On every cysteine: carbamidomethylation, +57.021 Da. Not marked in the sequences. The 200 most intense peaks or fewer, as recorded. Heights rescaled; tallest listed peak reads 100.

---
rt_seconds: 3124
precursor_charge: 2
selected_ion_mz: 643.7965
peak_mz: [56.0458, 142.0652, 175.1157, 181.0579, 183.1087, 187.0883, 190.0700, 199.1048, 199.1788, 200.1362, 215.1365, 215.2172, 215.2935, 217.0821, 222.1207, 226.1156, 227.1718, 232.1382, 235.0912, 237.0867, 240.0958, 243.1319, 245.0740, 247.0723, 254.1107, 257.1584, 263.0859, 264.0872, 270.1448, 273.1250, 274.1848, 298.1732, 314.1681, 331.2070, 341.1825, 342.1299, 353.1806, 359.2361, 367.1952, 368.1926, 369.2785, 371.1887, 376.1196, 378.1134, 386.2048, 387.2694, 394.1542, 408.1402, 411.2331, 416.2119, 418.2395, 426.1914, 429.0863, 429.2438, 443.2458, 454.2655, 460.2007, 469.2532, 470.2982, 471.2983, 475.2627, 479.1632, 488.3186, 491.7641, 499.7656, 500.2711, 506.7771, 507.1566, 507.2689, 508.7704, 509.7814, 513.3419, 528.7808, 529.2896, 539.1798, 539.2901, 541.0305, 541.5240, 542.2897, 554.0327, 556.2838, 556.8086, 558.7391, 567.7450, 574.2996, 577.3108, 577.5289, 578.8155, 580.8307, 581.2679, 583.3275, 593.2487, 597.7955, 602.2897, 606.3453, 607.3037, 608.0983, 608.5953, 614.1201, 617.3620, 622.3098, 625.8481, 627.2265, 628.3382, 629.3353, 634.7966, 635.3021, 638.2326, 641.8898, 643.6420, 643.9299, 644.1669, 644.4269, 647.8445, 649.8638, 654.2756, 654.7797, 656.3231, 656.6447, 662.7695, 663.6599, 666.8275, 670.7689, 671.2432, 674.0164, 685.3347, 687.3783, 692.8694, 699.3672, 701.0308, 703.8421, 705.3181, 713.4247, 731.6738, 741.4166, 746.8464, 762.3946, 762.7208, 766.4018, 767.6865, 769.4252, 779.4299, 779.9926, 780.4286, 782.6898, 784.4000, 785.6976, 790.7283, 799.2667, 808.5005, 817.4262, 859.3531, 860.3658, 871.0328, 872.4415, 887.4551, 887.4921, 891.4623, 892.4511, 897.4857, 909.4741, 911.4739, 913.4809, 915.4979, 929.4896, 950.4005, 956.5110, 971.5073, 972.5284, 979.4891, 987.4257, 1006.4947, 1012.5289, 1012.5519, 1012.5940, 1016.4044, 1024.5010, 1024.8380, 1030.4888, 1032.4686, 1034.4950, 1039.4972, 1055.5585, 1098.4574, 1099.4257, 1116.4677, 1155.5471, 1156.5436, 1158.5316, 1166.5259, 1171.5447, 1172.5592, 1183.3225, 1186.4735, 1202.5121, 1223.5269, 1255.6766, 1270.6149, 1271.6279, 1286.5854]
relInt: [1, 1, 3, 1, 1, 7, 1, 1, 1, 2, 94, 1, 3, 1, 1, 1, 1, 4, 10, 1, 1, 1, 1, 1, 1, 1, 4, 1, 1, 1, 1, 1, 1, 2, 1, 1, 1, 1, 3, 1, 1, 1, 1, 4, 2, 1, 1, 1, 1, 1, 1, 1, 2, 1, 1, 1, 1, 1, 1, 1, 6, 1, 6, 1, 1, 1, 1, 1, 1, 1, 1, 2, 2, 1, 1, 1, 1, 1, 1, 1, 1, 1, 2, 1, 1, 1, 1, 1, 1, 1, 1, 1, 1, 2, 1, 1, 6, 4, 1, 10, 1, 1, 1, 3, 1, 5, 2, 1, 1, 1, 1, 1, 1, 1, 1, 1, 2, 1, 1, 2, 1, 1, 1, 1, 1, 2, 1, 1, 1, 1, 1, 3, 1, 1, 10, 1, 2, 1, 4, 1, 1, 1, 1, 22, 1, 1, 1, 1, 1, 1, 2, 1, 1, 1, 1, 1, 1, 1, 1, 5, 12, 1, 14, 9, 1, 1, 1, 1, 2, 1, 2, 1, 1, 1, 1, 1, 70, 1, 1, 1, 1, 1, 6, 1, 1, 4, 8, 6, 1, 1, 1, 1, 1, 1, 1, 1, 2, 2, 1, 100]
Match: MMDEYETIVR
Confidence: probable
Not ruled out: none found
PTMs: none
Monoisotopic mass: 1285.5683 Da
Precursor mass error: +7.9 ppm
Intensity explained: 30%
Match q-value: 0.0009
Protein: Glutamate dehydrogenase (CPM_1207, A0A1N5V2F4)
Protein's organism: Cuniculiplasma divulgatum
Measured neutral mass: 1285.578 Da
Order not shown by the fragments: none
Peak identities:
175.1157 → y1
274.1848 → y2
387.2694 → y3
488.3186 → y4
617.3620 → y5
780.4286 → y6
909.4741 → y7
1024.5010 → y8
1155.5471 → y9
263.0859 → b2
378.1134 → b3
507.1566 → b4
799.2667 → b6
257.1584 → y2-NH3
891.4623 → y7-H2O
892.4511 → y7-NH3
1006.4947 → y8-H2O
245.0740 → b2-H2O
235.0912 → a2
479.1632 → a4
634.7966 → p-H2O 2+
376.1196 → int(MDE)
408.1402 → int(DEY)
443.2458 → int(ETIV)
539.1798 → int(MDEY)
264.0872 → b2 isotope
635.3021 → p-H2O 2+ isotope
1156.5436 → y9 isotope

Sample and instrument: The sample originates from Cuniculiplasma divulgatum. The sample: strain: S5 (JCM 30642T); material: cells; medium: modified DSMZ medium 88. Protease for the digest: trypsin.